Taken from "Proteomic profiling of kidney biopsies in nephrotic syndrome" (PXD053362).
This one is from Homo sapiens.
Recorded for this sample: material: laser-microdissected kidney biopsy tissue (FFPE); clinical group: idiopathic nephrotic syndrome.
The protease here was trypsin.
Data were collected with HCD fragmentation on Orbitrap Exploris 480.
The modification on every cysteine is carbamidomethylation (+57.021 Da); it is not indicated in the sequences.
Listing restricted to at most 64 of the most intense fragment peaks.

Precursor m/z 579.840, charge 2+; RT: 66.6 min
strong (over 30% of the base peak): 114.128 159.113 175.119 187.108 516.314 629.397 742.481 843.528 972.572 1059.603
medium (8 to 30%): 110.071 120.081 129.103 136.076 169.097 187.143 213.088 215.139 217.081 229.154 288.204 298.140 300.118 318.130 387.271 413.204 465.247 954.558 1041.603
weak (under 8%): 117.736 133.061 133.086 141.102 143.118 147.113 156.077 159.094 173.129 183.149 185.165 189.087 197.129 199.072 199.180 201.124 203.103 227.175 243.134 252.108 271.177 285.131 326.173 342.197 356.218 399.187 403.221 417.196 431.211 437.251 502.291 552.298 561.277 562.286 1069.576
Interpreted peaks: y5 (629.40), y9 (1059.60), y7 (843.53), y8 (972.57), y4 (516.31), y6 (742.48), a2 (159.11), y1 (175.12), b2 (187.11), y3 (387.27), b3-18 (298.14), b2-18 (169.10), int(SET-18) (300.12), int(SE) (217.08), int(SET) (318.13), int(TL-28) (187.14), y8-18 (954.56), y2 (288.20), int(TL) (215.14), int(SE-18) (199.07), b4-18 (399.19), int(IE) (243.13), int(SE-28) (189.09), y2-17 (271.18), int(LI-28) (199.18), b4 (417.20), int(TL-18) (197.13), int(SETL) (431.21), int(LI) (227.18), int(LIE) (356.22)
Best candidate: VSETLIEVLR
Estimated confidence: secure, 99%
Mods: none
Formula: C51H91N13O17
Calculated monoisotopic mass: 1157.6656 Da
Share of listed intensity explained: 70%
Bonds covered: 9 of 9
From protein: Low-density lipoprotein receptor-related protein 2 (LRP2, P98164)
Position in protein: 2166-2175
Neutral mass: 1157.665 Da